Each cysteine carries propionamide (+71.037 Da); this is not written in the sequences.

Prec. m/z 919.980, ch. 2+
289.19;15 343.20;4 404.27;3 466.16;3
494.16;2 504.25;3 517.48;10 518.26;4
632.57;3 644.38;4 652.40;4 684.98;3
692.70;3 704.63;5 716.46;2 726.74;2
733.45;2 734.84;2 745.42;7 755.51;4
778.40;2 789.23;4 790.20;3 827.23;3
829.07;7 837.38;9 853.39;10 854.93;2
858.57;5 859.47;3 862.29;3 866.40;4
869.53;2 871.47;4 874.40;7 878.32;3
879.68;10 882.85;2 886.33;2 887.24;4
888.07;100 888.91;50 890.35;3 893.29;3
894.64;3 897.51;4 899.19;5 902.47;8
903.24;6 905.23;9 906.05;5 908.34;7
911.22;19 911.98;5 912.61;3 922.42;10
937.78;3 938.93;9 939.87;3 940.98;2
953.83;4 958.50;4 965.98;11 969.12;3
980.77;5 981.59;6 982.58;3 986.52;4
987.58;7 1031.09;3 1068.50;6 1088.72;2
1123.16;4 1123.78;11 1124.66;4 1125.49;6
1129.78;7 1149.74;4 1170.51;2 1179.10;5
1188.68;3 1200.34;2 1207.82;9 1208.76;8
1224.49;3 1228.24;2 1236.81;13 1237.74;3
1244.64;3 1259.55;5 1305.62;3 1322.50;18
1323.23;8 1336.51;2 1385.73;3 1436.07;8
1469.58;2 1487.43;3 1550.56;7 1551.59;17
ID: M[Oxidation]INEVLHQIIDLDNR
Confidence in the match: 99%
Molecular formula: C78H131N23O26S
Calculated mass: 1837.9356 Da
Share of listed intensity explained: 23%
Backbone bonds with an ion: 10 of 14
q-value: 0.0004
Source protein: ATPase (CPZ25_004470, A0A4P9C583)
Organism: Eubacterium maltosivorans
Measured neutral mass: 1837.945 Da
Order not shown by the fragments: M1-E4, N14-R15
Annotated peaks: 911.22 [precursor-H2O++], 289.19 [y2], 1236.81 [y10], 1123.78 [y9], 517.48 [y4], 853.39 [b7], 1207.82 [b10], 1436.07 [b12], 1208.76 [b10 13C], 745.42 [y6], 981.59 [b8], 858.57 [y7], 1124.66 [y9 13C], 986.52 [y8], 404.27 [y3], 859.47 [y7 13C], 632.57 [y5], 1237.74 [y10 13C], 982.58 [b8 13C], 504.25 [b4], 716.46 [b6]

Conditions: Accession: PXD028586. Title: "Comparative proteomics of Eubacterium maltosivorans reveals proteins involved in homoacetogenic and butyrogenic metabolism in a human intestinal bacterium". Taxonomy: Eubacterium maltosivorans. Recorded for this sample: material: cells; time: late exponential phase. The protein sample was treated with trypsin for digestion. Precursors were fragmented using CID; instrument: LTQ Orbitrap. MS2 resolution: low (0.5 m/z tolerance).